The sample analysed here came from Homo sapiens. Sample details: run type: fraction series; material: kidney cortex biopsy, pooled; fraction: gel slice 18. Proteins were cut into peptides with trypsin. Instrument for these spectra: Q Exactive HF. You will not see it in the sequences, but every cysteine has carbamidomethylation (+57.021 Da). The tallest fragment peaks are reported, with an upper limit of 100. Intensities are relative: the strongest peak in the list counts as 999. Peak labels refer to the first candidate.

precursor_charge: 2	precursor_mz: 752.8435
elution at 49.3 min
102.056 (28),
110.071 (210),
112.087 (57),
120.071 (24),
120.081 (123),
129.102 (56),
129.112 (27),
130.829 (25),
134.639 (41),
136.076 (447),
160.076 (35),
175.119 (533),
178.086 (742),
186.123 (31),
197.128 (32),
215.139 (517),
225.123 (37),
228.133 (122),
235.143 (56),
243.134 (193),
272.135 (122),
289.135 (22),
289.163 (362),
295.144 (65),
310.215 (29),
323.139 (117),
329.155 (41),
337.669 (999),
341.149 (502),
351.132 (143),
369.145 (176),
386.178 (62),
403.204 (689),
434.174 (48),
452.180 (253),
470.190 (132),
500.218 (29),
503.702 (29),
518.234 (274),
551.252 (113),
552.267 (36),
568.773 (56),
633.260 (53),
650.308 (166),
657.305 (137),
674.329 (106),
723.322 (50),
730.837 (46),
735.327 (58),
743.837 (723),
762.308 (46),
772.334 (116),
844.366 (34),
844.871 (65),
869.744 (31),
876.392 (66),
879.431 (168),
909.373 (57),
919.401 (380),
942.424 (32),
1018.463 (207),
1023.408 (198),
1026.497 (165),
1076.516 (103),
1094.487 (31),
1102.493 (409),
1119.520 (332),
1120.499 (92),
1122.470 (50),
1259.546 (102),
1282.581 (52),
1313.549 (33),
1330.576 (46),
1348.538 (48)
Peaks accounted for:
112.09 immonium R-NH3
120.08 immonium F
129.11 immonium R
136.08 immonium Y
175.12 y1+
178.09 a1+
272.14 y2-NH3+
289.16 y2+
329.16 y5-NH3++
337.67 y5++
341.15 a2+
351.13 b2-H2O+
369.15 b2+
386.18 y3-NH3+
403.20 y3+
452.18 b3-H2O+
470.19 b3+
500.22 y4-H2O+
518.23 y4+
551.25 b4-H2O+
568.77 y9++
650.31 y10++
657.31 y5-NH3+
674.33 y5+
743.84 prec-H2O++
772.33 y6-NH3+
919.40 y7-NH3+
1018.46 y8-NH3+
1102.49 b8+
1119.52 y9-NH3+
1282.58 y10-NH3+
1313.55 b10-NH3+
1330.58 b10+
Candidates, best first:
- [Acetyl]-YYTVFDRDNNR, fairly confident
Modified residues: acetylation on the N-terminus; Molecular formula: C66H93N19O22; Calculated monoisotopic mass: 1503.6743 Da; Precursor mass error: -1.2 ppm; Organism: Homo sapiens; Order not fixed by the main ion series: V4-D6